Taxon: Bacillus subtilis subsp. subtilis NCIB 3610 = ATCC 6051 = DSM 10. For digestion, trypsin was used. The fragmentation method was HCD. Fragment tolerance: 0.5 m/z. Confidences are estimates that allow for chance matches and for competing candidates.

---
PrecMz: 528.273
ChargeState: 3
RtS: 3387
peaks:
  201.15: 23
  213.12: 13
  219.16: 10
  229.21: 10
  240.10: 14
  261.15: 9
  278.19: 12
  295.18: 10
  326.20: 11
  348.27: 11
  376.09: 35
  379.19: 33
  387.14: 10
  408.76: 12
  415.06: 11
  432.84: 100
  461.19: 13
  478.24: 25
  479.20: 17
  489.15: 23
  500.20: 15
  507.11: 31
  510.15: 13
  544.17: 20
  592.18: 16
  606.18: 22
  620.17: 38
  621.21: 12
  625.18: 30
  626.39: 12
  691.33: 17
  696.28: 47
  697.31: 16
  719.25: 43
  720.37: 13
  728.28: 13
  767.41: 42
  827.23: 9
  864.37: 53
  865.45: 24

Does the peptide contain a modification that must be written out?
Modifications to report: none.

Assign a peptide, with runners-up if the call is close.
- LPDYMVPAAFVTMK, 0.99

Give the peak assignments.
278.19  y2
326.20  b3
379.19  y3
408.76  b7++
432.84  y8++
461.19  y4-NH3 or a4
478.24  y4
489.15  b4
544.17  b10-H2O++
592.18  a5
620.17  b5
621.21  b5 13C
625.18  y5
696.28  y6
697.31  y6 13C
719.25  b6
720.37  b6 13C
767.41  y7
864.37  y8
865.45  y8 13C